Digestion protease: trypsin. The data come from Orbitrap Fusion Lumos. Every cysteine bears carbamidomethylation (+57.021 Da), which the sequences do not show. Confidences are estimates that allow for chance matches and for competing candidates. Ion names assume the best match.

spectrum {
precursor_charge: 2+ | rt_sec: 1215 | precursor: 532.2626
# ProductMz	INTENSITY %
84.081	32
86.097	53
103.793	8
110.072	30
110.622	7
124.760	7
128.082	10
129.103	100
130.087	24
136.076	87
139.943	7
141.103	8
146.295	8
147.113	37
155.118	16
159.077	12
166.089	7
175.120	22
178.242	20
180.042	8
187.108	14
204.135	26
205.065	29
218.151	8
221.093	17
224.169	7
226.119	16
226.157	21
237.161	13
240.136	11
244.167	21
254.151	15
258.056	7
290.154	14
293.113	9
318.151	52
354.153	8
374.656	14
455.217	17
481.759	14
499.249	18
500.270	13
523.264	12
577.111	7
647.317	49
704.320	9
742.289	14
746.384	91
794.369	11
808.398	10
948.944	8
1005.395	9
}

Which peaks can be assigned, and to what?
* 84.081 = Imm-K-NH3
* 86.097 = Imm-L/I
* 129.103 = y(1)-H2O
* 130.087 = y(1)-NH3
* 147.113 = y(1)
* 187.108 = y(2)-NH3
* 204.135 = y(2)
* 205.065 = b(2)
* 254.151 = b(3)-CH4SO
* 290.154 = a(3)
* 318.151 = b(3)
* 500.270 = precursor-CH4SO++
* 523.264 = precursor-H2O++
* 647.317 = y(7)
* 746.384 = y(8)

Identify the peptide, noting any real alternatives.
{"M(ox)GIVGNNGTGK": 0.99}

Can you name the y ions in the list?
y1, y2, y7 and y8.

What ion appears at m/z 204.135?
Peak at m/z 204.135, assigned y(2): the last 2 residues (GK), charge 1+.

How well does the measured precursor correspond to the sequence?
That is an error of -2.0 ppm, since the calculated m/z is 532.2637.

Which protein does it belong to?
ABC transporter (CUC04_08810, A0A2G9ICH5), residues 311 to 321 (not unique: other genes encoding it, 13).